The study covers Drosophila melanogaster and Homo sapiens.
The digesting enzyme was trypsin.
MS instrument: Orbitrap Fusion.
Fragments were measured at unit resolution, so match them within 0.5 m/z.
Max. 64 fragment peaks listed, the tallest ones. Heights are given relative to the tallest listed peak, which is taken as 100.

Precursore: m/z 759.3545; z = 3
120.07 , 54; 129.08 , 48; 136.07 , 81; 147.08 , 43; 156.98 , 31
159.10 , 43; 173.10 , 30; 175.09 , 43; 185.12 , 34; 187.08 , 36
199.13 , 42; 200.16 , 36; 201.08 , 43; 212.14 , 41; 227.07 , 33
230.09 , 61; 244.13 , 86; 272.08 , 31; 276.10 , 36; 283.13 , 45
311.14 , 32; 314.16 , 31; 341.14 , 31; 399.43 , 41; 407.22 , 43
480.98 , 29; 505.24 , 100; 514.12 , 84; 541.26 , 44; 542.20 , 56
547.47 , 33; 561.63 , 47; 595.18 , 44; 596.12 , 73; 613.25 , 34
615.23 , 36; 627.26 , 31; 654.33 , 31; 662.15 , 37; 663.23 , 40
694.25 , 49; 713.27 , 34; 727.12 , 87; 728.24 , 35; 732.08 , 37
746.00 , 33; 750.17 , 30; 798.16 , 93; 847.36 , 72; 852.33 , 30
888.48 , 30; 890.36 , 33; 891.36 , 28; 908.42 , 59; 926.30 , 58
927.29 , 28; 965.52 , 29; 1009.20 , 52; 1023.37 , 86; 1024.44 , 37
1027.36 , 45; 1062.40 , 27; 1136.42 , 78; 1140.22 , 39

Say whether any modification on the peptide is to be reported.
No, none.

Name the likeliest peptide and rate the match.
1. HDNNDMAQTLLDDVVTSYPK (99%)

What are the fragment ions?
136.07 → immonium Y
147.08 → y1
244.13 → y2
407.22 → y3
480.98 → b4
514.12 → b9 2+
595.18 → y5
596.12 → b5
627.26 → b11 2+
694.25 → y6
727.12 → b6
728.24 → b6 13C
798.16 → b7
908.42 → y8
1023.37 → y9
1024.44 → y9 13C
1027.36 → b9
1136.42 → y10

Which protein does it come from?
rRNA biogenesis protein RRP5 (Rrp5, Q9VC94, Drosophila melanogaster), residues 1334 to 1353.